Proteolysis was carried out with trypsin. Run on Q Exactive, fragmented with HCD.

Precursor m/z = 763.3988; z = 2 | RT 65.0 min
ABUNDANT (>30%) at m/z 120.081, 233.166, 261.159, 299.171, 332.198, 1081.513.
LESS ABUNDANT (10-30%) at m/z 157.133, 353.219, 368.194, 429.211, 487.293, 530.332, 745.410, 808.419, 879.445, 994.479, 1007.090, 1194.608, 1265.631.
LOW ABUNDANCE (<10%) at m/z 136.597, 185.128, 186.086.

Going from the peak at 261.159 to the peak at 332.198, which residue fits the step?
Subtraction gives 71.039, which matches the residue mass of alanine (A) (71.037).

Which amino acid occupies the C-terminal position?
Arginine, R.

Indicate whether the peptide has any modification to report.
No.

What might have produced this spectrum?
FLALSDAYDLELR, 99%

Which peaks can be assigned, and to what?
Imm-F = 120.081; internal-LA-CO = 157.133; internal-LA = 185.128; a2 = 233.166; b2 = 261.159; b3 = 332.198; y4 = 530.332; y6 = 808.419; y7 = 879.445; y8 = 994.479; y9 = 1081.513; y10 = 1194.608; y11 = 1265.631

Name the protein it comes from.
Purine nucleoside phosphorylase (PNP1, Q05788), residues 177 to 189.

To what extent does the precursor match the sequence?
The theoretical m/z is 763.3985, which gives an error of +0.4 ppm.